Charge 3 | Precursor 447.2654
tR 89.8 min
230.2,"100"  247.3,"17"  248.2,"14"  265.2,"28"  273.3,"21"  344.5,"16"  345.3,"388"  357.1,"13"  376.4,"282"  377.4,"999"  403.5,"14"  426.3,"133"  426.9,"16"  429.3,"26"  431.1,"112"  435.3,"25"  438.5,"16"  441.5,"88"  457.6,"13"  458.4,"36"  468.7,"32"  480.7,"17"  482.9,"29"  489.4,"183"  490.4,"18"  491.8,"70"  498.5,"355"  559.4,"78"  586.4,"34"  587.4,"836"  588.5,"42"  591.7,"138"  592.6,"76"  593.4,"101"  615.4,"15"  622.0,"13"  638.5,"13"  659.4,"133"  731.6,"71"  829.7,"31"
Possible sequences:
1. [TMT6plex]-DLELEIK[TMT6plex] + a sodium ion in place of a proton (+21.982 Da) (site open) - probable
Protein's organism: Mus musculus
Observed mass: 1338.774 Da
Fragment ions:
376.4 → y(1)
489.4 → y(2)
377.4 → y(4)^2+
498.5 → y(6)^2+
345.3 → b(1)
458.4 → b(2)
587.4 → b(3)
426.3 → b(5)^2+
482.9 → b(6)^2+
559.4 → a(3)
441.5 → parent-H2O^3+
490.4 → y(2) isotope
588.5 → b(3) isotope

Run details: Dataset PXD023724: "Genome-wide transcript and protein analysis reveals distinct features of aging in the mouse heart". The analysed material came from Mus musculus. Sample conditions: strain: Diversity Outbred; material: heart; mixed in run: 10 mice of ages 6, 12 and 18 months, both sexes. The protease here was trypsin. MS/MS on Orbitrap Fusion, fragmentation by CID. Fragment masses are of low resolution, good to about 0.5 m/z.